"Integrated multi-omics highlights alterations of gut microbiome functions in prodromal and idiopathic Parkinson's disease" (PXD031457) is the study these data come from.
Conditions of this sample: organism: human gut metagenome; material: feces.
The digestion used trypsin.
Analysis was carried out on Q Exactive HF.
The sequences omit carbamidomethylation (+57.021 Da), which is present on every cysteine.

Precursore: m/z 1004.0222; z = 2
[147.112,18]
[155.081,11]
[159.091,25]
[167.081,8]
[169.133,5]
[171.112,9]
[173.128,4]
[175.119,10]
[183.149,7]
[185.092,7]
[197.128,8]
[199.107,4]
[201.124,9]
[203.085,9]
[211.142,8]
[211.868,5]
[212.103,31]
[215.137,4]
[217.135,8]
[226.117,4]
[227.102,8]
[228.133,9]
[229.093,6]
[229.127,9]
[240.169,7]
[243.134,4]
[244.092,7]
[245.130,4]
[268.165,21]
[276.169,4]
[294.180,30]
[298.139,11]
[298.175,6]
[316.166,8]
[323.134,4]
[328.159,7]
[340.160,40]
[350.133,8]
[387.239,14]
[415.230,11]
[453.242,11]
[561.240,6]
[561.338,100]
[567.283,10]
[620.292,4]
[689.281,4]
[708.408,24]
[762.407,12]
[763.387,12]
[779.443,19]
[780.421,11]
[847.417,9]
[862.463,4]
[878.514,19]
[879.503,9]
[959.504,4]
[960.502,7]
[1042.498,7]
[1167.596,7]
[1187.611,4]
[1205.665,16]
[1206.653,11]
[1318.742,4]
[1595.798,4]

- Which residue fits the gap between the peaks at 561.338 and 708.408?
  A difference of 147.070 is observed; it matches phenylalanine (F), residue mass 147.068.

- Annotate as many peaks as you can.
  y1+ (147.112), y2+ (294.180), y5+ (561.338), y6+ (708.408), y7+ (779.443), y8+ (878.514), y11+ (1205.665), y12+ (1318.742), y17++ (960.502), b3+ (350.133), b6+ (689.281), y2-H2O+ (276.169), internal-PGI (268.165), internal-AFP (316.166), internal-NNV (328.159), internal-PNQ (340.160), internal-VAFP (415.230), internal-PNQI (453.242), internal-PNQIN (567.283)

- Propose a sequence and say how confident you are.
  SDFPNQINNVVAFPGIFK (confidence 0.99)

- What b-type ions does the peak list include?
  b3 and b6.

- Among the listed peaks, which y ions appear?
  y1, y2, y5, y6, y7, y8, y11, y12 and y17.

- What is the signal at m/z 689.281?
  The peak at m/z 689.281 is b6+: the first 6 residues (SDFPNQ), charge 1+.